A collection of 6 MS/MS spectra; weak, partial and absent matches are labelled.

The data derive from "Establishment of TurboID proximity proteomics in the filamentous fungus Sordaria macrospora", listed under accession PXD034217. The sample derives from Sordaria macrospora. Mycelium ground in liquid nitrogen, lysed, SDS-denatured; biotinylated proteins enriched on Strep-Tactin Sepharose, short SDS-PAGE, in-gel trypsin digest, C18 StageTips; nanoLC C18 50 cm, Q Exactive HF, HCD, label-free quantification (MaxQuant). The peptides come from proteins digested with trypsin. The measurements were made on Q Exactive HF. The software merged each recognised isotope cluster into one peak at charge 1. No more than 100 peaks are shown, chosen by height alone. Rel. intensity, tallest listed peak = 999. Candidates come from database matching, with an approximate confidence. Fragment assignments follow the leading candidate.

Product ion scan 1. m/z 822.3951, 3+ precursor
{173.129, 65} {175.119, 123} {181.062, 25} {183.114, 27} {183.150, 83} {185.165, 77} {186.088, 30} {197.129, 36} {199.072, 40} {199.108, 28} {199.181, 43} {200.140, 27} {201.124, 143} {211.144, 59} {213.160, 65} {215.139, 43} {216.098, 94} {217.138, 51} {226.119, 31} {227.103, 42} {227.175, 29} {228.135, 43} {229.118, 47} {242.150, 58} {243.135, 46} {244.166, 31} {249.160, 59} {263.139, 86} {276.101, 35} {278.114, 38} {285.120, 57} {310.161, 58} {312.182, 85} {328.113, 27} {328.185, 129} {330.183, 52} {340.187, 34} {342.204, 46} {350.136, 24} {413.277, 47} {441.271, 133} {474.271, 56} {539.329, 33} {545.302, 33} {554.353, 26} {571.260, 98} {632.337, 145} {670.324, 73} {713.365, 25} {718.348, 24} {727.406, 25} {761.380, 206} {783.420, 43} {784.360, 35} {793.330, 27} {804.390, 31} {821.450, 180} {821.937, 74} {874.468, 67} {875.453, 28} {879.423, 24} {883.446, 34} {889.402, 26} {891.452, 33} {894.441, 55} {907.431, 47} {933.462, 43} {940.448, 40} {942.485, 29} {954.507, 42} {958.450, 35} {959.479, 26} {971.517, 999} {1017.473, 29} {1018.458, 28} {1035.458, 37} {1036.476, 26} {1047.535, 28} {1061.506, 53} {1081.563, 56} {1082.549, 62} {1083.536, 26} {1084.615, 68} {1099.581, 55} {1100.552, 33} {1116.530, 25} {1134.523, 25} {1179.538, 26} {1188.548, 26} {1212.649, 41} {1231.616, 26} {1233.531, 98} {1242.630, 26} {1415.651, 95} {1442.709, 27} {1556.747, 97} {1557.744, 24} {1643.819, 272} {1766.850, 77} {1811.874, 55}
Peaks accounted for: 175.119 y1 +R, 474.271 y4 +GIE, 545.302 y5 +A, 632.337 y6 +S, 761.380 y7 +E, 874.468 y8 +L, 971.517 y9 +P, 1099.581 y10 +Q, 1212.649 y11 +L, 793.330 b7, 1035.458 b9 +LE, 954.507 y9-NH3, 1081.563 y10-H2O, 1082.549 y10-NH3, 889.402 b8-NH3, 1017.473 b9-H2O, 1018.458 b9-NH3, 1233.531 b11-H2O, 249.160 a2, 216.098 int SAG, 242.150 int AGI, 340.187 int PLE, 350.136 int YGE
Leading candidate: LYGEDQSLEESLQPLESAGIER as its M+2 isotope, probability 0.95
Mods: none
Intensity explained: 37%
Protein match: Mediator of RNA polymerase II transcription subunit 7 (SMACR_06969, A0A8S8ZFD8)
Residues: 79-100
Species: Sordaria macrospora
Neutral mass: 2464.163 Da (M+2 peak)
Residues the ladder does not order: L1-S7, L8-E9, E10-S11, G19-E21

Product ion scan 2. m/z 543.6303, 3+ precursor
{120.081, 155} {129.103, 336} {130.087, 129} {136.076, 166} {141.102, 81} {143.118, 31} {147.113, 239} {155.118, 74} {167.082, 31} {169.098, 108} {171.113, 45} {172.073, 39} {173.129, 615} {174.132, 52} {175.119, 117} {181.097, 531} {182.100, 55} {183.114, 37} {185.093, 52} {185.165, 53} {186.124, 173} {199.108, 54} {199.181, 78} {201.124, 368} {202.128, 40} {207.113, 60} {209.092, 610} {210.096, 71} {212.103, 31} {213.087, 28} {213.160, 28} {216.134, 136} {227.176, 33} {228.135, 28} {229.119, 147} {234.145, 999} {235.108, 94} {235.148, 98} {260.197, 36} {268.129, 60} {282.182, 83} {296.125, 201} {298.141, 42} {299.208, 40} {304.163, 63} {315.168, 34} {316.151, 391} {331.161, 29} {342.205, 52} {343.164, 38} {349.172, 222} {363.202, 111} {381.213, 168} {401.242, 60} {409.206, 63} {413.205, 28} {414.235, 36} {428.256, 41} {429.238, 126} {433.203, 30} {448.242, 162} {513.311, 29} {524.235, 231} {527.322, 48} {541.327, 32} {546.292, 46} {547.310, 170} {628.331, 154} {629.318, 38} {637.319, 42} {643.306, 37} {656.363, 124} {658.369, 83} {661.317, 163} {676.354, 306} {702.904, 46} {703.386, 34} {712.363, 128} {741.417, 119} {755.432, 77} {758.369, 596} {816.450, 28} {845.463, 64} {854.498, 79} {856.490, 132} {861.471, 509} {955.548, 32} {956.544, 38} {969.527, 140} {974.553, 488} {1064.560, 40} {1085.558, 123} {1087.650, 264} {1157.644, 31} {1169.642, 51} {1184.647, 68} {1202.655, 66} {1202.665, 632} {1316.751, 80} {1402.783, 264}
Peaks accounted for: 147.113 y1 +K, 234.145 y2 +S, 349.172 y3 +D, 448.242 y4 +V, 547.310 y5 +V, 676.354 y6 +E, 861.471 y7 +K[+57.0215], 974.553 y8 +I, 1202.665 y10 +DI, 1402.783 y12 +SL, 129.103 y1-H2O, 130.087 y1-NH3, 216.134 y2-H2O, 331.161 y3-H2O, 956.544 y8-H2O, 1184.647 y10-H2O, 741.417 y13-H2O²⁺, 209.092 b2-H2O, 296.125 b3-H2O, 409.206 b4-H2O, 524.235 b5-H2O, 637.319 b6-H2O, 1064.560 b9-H2O, 199.108 a2, 167.082 int PS-H2O, 173.129 int SL-CO, 183.114 int SL-H2O, 185.093 int PS, 199.181 int II-CO, 201.124 int SL, 227.176 int II, 229.119 int LD, 298.141 int SLD-H2O, 299.208 int IK[+57.0215], 315.168 int K[+57.0215]E, 316.151 int SLD, 342.205 int LDI, 413.205 int PSLD, 414.235 int K[+57.0215]EV, 429.238 int SLDI, 527.322 int DIIK[+57.0215], 174.132 int SL-CO iso1, 202.128 int SL iso1, 210.096 b2-H2O iso1, 235.148 y2 iso1
Leading candidate: EPSLDIIK[+57.0215]EVVDSK, probability 0.75
Neutral mass: 1627.869 Da

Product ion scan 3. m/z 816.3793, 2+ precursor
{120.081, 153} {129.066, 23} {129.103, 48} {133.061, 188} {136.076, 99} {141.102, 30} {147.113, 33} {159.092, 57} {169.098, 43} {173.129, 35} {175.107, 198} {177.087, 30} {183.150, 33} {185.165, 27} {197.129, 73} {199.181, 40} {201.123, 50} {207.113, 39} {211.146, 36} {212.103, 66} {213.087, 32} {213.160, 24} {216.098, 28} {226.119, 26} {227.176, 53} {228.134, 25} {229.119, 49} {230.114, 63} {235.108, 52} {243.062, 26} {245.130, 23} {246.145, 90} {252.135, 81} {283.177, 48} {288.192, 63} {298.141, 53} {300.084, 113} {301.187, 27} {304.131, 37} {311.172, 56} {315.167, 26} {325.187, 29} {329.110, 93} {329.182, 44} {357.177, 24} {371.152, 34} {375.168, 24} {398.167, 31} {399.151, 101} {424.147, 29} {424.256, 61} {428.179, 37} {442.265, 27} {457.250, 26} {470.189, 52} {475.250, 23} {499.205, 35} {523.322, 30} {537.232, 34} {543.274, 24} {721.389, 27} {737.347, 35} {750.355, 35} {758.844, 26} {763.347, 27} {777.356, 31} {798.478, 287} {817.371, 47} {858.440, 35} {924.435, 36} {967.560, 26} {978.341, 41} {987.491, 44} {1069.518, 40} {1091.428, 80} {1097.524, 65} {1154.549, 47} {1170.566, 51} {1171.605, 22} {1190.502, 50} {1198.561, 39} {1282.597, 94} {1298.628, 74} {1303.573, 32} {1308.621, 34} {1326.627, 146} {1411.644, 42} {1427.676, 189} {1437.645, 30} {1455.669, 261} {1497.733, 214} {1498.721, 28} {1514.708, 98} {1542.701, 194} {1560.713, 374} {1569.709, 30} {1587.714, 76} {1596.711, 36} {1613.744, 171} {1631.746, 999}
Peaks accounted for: 177.087 y2 +SA, 978.341 y8, 1091.428 y9 +L, 1190.502 y10 +V, 1303.573 y11 +L, 1560.713 y14 +GTV, 129.066 b2 +AG, 230.114 b3 +T, 329.182 b4 +V, 442.265 b5 +L, 1097.524 b10, 1198.561 b11 +T, 1326.627 b12 +Q, 1455.669 b13 +E, 1542.701 b14 +S, 212.103 b3-H2O, 311.172 b4-H2O, 424.256 b5-H2O, 523.322 b6-H2O, 1308.621 b12-H2O, 1437.645 b13-H2O, 301.187 a4, 1170.566 a11, 1298.628 a12, 1427.676 a13, 1514.708 a14, 1631.746 parent, 120.081 imm(F)
Leading candidate: AGTVLVLFEETQESA plus a calcium ion in place of two protons (+37.947 Da), site not determined, probability 0.90
Protein match: Uncharacterized protein (SMACR_01282, A0A8S8ZXI4)
Residues: 729-743
Species: Sordaria macrospora
Neutral mass: 1630.744 Da

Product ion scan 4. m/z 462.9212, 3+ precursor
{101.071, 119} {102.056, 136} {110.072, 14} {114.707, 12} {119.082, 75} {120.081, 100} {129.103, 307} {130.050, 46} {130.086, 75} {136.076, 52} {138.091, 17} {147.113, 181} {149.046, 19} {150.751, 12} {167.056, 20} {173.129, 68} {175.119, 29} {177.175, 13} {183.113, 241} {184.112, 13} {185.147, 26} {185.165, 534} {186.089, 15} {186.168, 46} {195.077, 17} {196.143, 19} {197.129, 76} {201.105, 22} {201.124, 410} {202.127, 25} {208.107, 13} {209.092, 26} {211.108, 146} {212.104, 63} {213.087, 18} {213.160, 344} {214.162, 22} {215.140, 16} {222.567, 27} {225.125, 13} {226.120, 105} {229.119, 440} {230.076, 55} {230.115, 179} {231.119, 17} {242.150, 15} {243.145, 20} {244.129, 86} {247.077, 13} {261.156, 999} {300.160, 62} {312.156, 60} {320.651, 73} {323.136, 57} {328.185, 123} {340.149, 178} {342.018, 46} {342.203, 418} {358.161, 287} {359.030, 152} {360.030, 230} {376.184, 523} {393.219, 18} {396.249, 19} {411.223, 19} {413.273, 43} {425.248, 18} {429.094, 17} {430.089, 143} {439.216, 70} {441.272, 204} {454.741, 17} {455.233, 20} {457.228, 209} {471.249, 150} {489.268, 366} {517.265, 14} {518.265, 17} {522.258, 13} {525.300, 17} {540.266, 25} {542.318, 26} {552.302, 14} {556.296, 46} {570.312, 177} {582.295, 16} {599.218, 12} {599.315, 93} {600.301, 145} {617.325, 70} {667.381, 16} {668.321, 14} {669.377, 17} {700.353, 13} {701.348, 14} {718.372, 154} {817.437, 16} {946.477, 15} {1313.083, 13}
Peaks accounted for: 147.113 y1 +K, 261.156 y2 +N, 376.184 y3 +N[+0.9840], 489.268 y4 +L, 617.325 y5 +Q, 718.372 y6 +T, 817.437 y7 +V, 946.477 y8 +E, 213.160 b2 +IV, 342.203 b3 +E, 441.272 b4 +V, 570.312 b5 +E, 669.377 b6 +V, 129.103 y1-H2O, 130.086 y1-NH3, 243.145 y2-H2O, 244.129 y2-NH3, 600.301 y5-NH3, 701.348 y6-NH3, 552.302 b5-H2O, 185.165 a2, 413.273 a4, 542.318 a5, 173.129 int VT-CO, 183.113 int VT-H2O, 201.124 int VT, 211.108 int VE-H2O, 212.104 int TQ-H2O, 229.119 int VE, 230.076 int N[+0.9840]N, 230.115 int TQ, 242.150 int QL, 328.185 int VEV, 340.149 int EVE-H2O, 358.161 int EVE, 457.228 int VEVE, 101.071 imm(Q), 102.056 imm(E), 186.168 a2 iso1, 202.127 int VT iso1, 214.162 b2 iso1, 231.119 int TQ iso1
Leading candidate: IVEVEVTQLN[+0.9840]NK, probability 0.99
Mods: deamidation on N10
Intensity explained: 77%
Protein match: Uncharacterized protein (SMACR_01282, A0A8S8ZXI4)
Residues: 566-577
Species: Sordaria macrospora
Neutral mass: 1385.742 Da
Residues the ladder does not order: I1-V2

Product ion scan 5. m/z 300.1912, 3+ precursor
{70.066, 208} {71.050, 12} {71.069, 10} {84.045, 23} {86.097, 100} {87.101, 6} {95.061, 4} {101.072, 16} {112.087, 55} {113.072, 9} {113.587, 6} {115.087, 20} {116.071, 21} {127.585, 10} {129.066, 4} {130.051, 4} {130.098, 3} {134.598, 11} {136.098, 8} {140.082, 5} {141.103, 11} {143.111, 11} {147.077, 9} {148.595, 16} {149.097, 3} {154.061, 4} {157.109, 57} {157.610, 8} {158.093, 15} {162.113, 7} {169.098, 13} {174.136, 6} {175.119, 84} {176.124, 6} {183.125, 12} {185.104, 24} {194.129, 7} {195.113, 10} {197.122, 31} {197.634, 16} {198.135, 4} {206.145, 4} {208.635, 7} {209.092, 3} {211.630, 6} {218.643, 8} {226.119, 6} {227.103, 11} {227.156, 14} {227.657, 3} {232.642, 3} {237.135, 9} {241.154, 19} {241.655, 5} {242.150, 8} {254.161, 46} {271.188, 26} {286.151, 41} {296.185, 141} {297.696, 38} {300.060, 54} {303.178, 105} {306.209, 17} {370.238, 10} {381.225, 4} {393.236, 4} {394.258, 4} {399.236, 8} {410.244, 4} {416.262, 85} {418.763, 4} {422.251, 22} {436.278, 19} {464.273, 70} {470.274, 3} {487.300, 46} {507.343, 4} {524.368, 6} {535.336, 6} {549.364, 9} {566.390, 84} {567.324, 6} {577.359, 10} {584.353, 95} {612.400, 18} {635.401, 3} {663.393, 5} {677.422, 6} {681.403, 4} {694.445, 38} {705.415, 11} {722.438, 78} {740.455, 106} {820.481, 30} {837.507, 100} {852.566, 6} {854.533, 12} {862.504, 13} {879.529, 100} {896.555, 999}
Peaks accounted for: 175.119 y1 +R, 303.178 y2 +Q, 416.262 y3 +L, 208.635 y3²⁺, 487.300 y4 +A, 584.353 y5 +P, 740.455 y6 +R, 157.109 b2²⁺ +RR, 241.154 b4²⁺ +PA, 297.696 b5²⁺ +L, 722.438 b6 +Q, 158.093 y1-NH3, 286.151 y2-NH3, 399.236 y3-NH3, 470.274 y4-NH3, 567.324 y5-NH3, 296.185 b2-NH3, 148.595 b2-NH3²⁺, 393.236 b3-NH3, 197.122 b3-NH3²⁺, 464.273 b4-NH3, 232.642 b4-NH3²⁺, 577.359 b5-NH3, 705.415 b6-NH3, 694.445 a6, 896.555 parent, 141.103 int PA-CO, 169.098 int PA, 242.150 int LQ, 254.161 int RP, 410.244 int PALQ, 70.066 imm(P), 84.045 imm(Q-NH3), 86.097 imm(L/I), 101.072 imm(Q), 112.087 imm(R-NH3), 71.069 imm(P) iso1, 87.101 imm(L/I) iso1, 149.097 b2-NH3²⁺ iso1, 157.610 b2²⁺ iso1, 176.124 y1 iso1, 241.655 b4²⁺ iso1
Leading candidate: RRPALQR as its M+2 isotope, probability 0.99
Mods: none
Intensity explained: 75%
Protein match: Biotin carboxylase (SMACR_09567, A0A8S8ZG96)
Residues: 1224-1230
Species: Sordaria macrospora
Neutral mass: 897.552 Da (M+2 peak)
Residues the ladder does not order: none

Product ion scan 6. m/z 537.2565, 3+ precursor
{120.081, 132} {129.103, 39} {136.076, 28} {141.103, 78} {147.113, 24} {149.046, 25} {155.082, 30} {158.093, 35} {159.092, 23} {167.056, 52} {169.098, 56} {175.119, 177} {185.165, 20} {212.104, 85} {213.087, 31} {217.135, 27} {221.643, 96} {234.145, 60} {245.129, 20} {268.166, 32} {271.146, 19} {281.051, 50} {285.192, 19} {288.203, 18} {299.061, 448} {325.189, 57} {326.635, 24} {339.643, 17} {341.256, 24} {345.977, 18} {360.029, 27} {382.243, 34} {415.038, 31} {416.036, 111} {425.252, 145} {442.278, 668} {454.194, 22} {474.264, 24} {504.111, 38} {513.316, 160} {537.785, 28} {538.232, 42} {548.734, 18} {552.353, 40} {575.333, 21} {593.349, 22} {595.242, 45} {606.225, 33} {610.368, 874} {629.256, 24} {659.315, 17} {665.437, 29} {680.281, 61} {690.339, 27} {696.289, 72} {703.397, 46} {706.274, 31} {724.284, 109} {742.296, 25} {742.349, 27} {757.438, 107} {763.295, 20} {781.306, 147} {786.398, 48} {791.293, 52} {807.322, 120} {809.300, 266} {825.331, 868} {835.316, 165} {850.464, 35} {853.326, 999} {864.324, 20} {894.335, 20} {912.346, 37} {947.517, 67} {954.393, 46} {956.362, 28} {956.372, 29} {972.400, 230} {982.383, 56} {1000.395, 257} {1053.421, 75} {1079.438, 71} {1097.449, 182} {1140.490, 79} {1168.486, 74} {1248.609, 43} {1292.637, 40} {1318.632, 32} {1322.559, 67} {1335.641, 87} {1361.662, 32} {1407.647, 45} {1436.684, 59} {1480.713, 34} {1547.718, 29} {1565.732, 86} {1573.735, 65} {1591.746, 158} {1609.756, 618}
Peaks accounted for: 175.119 y1 +R, 288.203 y2 +L, 442.278 y4 +PG, 221.643 y4²⁺, 513.316 y5 +A, 610.368 y6 +P, 757.438 y7 +F, 724.284 b7, 853.326 b8 +E, 1000.395 b9 +F, 1097.449 b10 +P, 1168.486 b11 +A, 1322.559 b13 +PG, 158.093 y1-NH3, 425.252 y4-NH3, 593.349 y6-NH3, 706.274 b7-H2O, 835.316 b8-H2O, 982.383 b9-H2O, 1079.438 b10-H2O, 1609.756 parent, 141.103 int PA-CO, 155.082 int GP, 169.098 int PA, 217.135 int FP-CO, 245.129 int FP, 268.166 int GPI, 120.081 imm(F)
Leading candidate: S[+79.9663]TSGPITEFPAPGLR, probability 0.45; STS[+79.9663]GPITEFPAPGLR, probability 0.30; ST[+79.9663]SGPITEFPAPGLR, probability 0.10; STSGPIT[+79.9663]EFPAPGLR, probability 0.05
The fragments leave the site open.
Protein match: Cupin type-2 domain-containing protein (SMACR_00526, A0A8S9A5J4)
Residues: 2-16
Species: Sordaria macrospora
Neutral mass: 1608.748 Da